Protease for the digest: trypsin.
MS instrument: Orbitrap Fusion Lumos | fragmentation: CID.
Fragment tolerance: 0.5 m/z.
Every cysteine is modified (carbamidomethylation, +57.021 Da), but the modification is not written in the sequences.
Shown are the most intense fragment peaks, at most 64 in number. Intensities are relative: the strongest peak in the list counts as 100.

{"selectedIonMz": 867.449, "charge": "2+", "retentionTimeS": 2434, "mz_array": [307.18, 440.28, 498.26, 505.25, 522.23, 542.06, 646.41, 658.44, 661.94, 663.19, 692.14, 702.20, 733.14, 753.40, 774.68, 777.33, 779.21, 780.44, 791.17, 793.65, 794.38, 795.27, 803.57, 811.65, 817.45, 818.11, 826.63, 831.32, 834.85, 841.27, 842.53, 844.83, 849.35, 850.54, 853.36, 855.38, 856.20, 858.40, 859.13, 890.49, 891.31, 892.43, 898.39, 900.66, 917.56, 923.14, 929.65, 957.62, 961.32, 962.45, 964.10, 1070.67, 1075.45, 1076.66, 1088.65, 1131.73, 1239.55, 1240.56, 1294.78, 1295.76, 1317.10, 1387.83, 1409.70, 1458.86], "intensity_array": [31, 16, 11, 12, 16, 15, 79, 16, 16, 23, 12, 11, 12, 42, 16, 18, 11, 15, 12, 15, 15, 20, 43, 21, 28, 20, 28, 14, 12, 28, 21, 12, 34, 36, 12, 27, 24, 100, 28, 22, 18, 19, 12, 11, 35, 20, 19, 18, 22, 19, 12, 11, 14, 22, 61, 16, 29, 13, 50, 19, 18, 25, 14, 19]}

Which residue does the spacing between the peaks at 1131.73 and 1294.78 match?
Delta = 163.05; match: tyrosine (Y) (residue mass 163.06).

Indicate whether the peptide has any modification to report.
No, there is none to report.

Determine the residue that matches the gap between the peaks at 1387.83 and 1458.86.
Gap: 71.03 | Match: alanine (A) | Residue mass: 71.04

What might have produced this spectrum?
KPVDYVDRDWLAEK
P(correct): 0.99
Lower-ranked matches: none

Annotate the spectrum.
  646.41 y5
  917.56 y7
  1131.73 y9
  1294.78 y10
  1409.70 y11
  803.57 y13(2+)
  440.28 b4
  817.45 b7
  1088.65 b9
  1387.83 b11
  1458.86 b12
  307.18 b3-18
  1070.67 b9-18
  858.40 p-18(2+)
  1295.76 y10+i

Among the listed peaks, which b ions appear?
b4, b7, b9, b11 and b12.

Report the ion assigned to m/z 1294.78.
m/z 1294.78 = y10; the last 10 residues (YVDRDWLAEK), charge 1+.

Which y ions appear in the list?
y5, y7, y9, y10, y11 and y13.